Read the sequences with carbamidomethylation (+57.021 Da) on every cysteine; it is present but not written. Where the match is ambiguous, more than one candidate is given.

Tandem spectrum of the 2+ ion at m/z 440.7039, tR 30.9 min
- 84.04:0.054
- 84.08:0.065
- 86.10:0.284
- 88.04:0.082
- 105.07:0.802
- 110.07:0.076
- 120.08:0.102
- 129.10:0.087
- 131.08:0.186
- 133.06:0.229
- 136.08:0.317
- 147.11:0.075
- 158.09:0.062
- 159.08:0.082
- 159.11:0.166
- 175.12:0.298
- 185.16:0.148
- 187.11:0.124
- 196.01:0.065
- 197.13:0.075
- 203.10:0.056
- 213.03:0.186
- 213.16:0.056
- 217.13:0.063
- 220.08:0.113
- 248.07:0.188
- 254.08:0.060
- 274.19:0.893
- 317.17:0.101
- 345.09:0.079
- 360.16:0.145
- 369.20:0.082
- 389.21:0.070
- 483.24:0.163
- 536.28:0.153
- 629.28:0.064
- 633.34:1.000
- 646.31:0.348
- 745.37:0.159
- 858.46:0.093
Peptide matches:
#1 SCPFDVR: secure, 99%
Modifications: only the fixed ones
Calculated mass: 879.3909 Da
Precursor error: +2.7 ppm
Bond coverage: 5 of 6
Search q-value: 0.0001
Protein match: Cysteine repeat modular protein B (TGRH88_015880, A0A7J6KC99)
Neutral mass: 879.393 Da
Residues the ladder does not order: S1-C2
Peaks accounted for: 88.04 [imm(D)], 120.08 [imm(F)], 158.09 [y1-NH3], 175.12 [y1], 220.08 [a2], 248.07 [b2], 274.19 [y2], 317.17 [y5++], 360.16 [int. PFD], 389.21 [y3], 536.28 [y4], 633.34 [y5]
Probably mixed in: DCSVLVYNGHR (3+, m/z 440.54): 369.20 [y3], 483.24 [y4], 646.31 [y5], 745.37 [y6], 858.46 [y7]

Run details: Sample organism: Toxoplasma gondii ME49. Recorded for this sample: strain: ME49; extract: in-gel tryptic digest. Proteins were subjected to digestion with trypsin. Spectrometer: Orbitrap Eclipse.